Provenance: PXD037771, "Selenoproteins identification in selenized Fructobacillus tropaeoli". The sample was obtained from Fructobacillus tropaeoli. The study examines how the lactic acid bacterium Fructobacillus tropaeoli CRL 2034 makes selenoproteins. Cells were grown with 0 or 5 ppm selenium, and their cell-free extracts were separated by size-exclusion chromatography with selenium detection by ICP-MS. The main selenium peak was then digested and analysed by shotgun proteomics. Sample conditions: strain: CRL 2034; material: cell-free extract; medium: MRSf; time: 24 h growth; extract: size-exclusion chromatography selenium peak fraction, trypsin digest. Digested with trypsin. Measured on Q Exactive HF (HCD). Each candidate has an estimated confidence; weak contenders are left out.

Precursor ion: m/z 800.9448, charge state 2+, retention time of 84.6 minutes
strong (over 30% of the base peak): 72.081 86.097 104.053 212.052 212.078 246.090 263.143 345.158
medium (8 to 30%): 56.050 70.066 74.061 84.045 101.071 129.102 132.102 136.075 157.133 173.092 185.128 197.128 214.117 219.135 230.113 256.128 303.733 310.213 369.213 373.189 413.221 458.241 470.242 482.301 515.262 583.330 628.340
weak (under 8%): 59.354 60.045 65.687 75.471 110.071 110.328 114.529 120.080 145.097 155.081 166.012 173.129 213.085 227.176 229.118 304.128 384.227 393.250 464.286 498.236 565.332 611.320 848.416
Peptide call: MNVLGLPVITATQML (confident, 99%)
Monoisotopic mass: 1599.8728 Da; Precursor error: +1.4 ppm; Explained intensity: 61%; Protein match: Pyruvate kinase (FTRO_0020520, A0A3F3GXP2); Organism: Fructobacillus tropaeoli; Precursor neutral mass: 1599.875 Da
Peak identities: {"imm L/I": 86.097, "imm M": 104.053, "b2": 246.090, "imm V": 72.081, "b3": 345.158, "y2": 263.143, "internal TQ": 230.113, "imm P": 70.066, "y1": 132.102, "internal PV": 197.128, "internal LPV": 310.213, "imm Q": 101.071, "y3-H2O": 373.189, "imm T": 74.061, "b6": 628.340, "b5": 515.262, "internal TA": 173.092, "imm Q-NH3": 84.045, "b4": 458.241, "internal NV": 214.117, "b6-NH3": 611.320, "internal TA-H2O": 155.081, "b5-NH3": 498.236, "internal TA-CO": 145.097}